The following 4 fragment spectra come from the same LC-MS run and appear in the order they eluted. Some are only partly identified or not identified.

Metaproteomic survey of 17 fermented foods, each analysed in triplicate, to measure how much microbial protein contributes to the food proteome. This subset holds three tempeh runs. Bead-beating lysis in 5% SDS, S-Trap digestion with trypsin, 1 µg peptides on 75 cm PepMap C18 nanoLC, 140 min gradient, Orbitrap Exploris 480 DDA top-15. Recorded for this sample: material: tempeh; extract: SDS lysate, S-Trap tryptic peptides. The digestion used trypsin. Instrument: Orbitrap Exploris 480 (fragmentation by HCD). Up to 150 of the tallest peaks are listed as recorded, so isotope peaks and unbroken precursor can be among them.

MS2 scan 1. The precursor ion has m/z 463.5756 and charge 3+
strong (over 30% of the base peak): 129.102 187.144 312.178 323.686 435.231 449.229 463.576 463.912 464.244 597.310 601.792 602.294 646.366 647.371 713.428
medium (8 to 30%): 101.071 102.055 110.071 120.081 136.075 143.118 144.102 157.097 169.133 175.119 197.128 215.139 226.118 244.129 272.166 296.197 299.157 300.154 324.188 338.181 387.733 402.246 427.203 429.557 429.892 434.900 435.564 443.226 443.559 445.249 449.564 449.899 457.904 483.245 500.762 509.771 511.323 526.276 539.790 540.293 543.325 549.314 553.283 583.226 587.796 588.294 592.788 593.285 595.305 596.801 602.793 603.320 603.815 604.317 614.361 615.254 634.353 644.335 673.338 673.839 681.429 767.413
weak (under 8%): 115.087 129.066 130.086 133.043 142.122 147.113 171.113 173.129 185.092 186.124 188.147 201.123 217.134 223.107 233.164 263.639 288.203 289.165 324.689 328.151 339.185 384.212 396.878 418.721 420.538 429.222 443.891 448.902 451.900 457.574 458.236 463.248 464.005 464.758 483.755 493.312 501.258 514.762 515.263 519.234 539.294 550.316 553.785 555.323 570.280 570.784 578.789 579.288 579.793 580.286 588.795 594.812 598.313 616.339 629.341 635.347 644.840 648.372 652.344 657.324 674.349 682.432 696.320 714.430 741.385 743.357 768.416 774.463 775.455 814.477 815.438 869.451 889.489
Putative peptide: TIS(-h2o)SEDKPFNLR, likely / TISS(-h2o)EDKPFNLR, unlikely / TISSE(-h2o)DKPFNLR, unlikely
Peak assignments for the first candidate: 102.055 is imm E | 120.081 is imm F | 175.119 is y1 | 187.144 is a2 | 188.147 is a2 iso1 | 197.128 is b2-H2O | 215.139 is b2 | 288.203 is y2 | 323.686 is y5++ | 324.188 is y5++ iso1 | 324.689 is y5++ iso2 | 387.733 is y6++ | 402.246 is y3 | 429.892 is y11+++ | 445.249 is y7++ | 457.574 is precursor-H2O+++ | 457.904 is precursor-NH3+++ | 458.236 is precursor-NH3+++ iso1 | 463.576 is precursor+++ | 463.912 is precursor+++ iso1 | 464.244 is precursor+++ iso2 | 500.762 is y8-H2O++ | 501.258 is y8-H2O++ iso1 | 509.771 is y8++ | 549.314 is y4 | 550.316 is y4 iso1 | 553.283 is y9++ | 553.785 is y9++ iso1 | 578.789 is y10-H2O++ | 579.288 is y10-NH3++ | 579.793 is y10-NH3++ iso1 | 587.796 is y10++ | 588.294 is y10++ iso1 | 588.795 is y10++ iso2 | 629.341 is y5-NH3 | 644.335 is y11++ | 644.840 is y11++ iso1 | 646.366 is y5 | 647.371 is y5 iso1 | 648.372 is y5 iso2 | 743.357 is b7 | 774.463 is y6 | 889.489 is y7

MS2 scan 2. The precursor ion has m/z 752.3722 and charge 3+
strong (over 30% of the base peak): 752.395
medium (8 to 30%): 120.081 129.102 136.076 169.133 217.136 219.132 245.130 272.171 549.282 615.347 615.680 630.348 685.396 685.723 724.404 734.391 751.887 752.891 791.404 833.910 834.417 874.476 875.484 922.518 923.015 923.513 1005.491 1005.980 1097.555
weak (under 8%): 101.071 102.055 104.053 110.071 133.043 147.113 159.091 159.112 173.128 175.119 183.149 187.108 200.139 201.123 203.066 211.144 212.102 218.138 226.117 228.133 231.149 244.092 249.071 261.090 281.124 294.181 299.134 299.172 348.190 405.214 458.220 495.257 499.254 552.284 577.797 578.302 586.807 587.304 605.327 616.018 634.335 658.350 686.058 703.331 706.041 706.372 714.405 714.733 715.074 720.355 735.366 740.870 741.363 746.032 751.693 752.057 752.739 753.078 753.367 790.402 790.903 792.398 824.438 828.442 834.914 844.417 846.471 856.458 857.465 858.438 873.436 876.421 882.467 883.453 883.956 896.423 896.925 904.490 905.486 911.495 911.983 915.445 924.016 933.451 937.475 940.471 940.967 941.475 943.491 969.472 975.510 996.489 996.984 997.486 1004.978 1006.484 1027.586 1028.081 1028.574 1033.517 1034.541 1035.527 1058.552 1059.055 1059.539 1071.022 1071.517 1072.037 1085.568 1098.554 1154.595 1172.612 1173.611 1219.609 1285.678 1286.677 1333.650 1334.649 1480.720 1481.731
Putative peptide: IMENVSVFNWELPERDFK with an M+2 precursor, probable / IMEN(deam)VSVFNWELPERDFK with an M+1 precursor, unlikely
Modifications: none
Peak assignments for the first candidate: 102.055 is imm E | 104.053 is imm M | 120.081 is imm F | 129.102 is y1-H2O | 147.113 is y1 | 159.091 is imm W | 217.136 is a2 | 218.138 is a2 iso1 | 245.130 is b2 | 294.181 is y2 | 740.870 is y11++ | 746.032 is precursor-NH3+++ | 790.402 is y12++ | 790.903 is y12++ iso1 | 791.404 is y6 | 833.910 is y13++ | 834.417 is y13++ iso1 | 834.914 is y13++ iso2 | 883.453 is y14++ | 883.956 is y14++ iso1 | 904.490 is y7 | 905.486 is y7 iso1 | 940.471 is y15++ | 940.967 is y15++ iso1 | 941.475 is y15++ iso2 | 996.489 is y16-NH3++ | 996.984 is y16-NH3++ iso1 | 997.486 is y16-NH3++ iso2 | 1004.978 is y16++ | 1033.517 is y8 | 1219.609 is y9 | 1333.650 is y10 | 1334.649 is y10 iso1 | 1480.720 is y11 | 1481.731 is y11 iso1

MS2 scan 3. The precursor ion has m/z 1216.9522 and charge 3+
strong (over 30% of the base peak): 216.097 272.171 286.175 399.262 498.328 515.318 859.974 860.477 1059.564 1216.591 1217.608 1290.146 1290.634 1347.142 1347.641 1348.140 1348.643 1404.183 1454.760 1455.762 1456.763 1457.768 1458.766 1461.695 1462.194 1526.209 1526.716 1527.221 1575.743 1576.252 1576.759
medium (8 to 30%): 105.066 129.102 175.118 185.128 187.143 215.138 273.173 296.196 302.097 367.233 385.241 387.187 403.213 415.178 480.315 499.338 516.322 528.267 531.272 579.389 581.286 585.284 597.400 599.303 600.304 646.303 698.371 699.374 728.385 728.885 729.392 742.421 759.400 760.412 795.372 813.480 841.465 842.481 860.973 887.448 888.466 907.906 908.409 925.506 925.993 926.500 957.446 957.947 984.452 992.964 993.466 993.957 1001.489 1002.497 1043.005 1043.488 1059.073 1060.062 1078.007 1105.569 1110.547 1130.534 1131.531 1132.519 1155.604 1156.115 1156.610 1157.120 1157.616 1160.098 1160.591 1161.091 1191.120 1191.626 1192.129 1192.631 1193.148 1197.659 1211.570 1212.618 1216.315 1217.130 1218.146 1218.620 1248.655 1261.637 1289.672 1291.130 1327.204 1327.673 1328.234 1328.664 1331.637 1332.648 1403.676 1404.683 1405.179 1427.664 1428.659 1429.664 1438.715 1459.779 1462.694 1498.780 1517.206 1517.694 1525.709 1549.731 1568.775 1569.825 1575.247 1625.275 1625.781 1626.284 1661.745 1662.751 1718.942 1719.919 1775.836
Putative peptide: TLALVVEDIDGSDSDGPIMPWTHWVVAN(deam)IPATVK with an M+1 precursor, likely / TLALVVEDIDGSDSDGPIMPWTHWVVANIPATVK with an M+2 precursor, unlikely
Peak assignments for the first candidate: 129.102 is y1-H2O | 187.143 is a2 | 215.138 is b2 | 286.175 is b3 | 399.262 is b4 | 415.178 is int. MPW | 480.315 is b5-H2O | 498.328 is b5 | 515.318 is y5 | 516.322 is y5 iso1 | 579.389 is b6-H2O | 597.400 is b6 | 841.465 is b8 | 925.993 is y16++ | 926.500 is y16++ iso1 | 1059.564 is y19++ | 1060.062 is y19++ iso1 | 1160.591 is y21++ | 1161.091 is y21++ iso1 | 1261.637 is y23++ | 1290.146 is y24++ | 1347.641 is y25++ | 1348.140 is y25++ iso1 | 1348.643 is y25++ iso2 | 1404.183 is y26++ | 1404.683 is y26++ iso1 | 1405.179 is y26++ iso2 | 1461.695 is y27++ | 1462.194 is y27++ iso1 | 1462.694 is y27++ iso2 | 1517.206 is y28-H2O++ | 1575.743 is y29++ | 1576.252 is y29++ iso1 | 1576.759 is y29++ iso2 | 1625.275 is y30++ | 1625.781 is y30++ iso1 | 1626.284 is y30++ iso2 | 1719.919 is y15

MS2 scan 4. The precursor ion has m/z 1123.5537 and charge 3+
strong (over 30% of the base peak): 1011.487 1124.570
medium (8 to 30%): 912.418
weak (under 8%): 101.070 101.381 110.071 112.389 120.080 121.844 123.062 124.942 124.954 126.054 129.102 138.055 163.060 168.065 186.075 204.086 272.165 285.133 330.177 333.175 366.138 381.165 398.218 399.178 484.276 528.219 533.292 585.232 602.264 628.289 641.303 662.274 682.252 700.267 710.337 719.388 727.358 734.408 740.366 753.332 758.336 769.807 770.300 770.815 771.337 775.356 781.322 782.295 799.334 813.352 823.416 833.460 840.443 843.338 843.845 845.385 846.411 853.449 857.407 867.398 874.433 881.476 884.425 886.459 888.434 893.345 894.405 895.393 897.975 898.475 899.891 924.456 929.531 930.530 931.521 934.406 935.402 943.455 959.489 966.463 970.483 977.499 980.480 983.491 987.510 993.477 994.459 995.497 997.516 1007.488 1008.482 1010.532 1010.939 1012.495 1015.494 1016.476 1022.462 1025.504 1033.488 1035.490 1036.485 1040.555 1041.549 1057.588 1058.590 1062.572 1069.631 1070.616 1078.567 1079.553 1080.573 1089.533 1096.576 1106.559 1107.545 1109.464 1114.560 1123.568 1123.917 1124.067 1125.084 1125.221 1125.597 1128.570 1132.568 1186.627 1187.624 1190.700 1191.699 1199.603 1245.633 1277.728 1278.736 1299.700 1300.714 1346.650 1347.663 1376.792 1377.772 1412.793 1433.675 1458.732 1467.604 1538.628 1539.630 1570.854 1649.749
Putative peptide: IMSDESTESETEQAFLSAILEQPISVSIDAK, possible
Peak assignments: 101.070 is imm Q | 120.080 is imm F | 129.102 is y1-H2O | 333.175 is y3 | 533.292 is y5 | 719.388 is y7 | 893.345 is b8 | 929.531 is y9 | 930.530 is y9 iso1 | 1040.555 is y10-NH3 | 1057.588 is y10 | 1058.590 is y10 iso1 | 1186.627 is y11 | 1187.624 is y11 iso1 | 1299.700 is y12 | 1300.714 is y12 iso1 | 1412.793 is y13 | 1538.628 is b14 | 1539.630 is b14 iso1 | 1570.854 is y15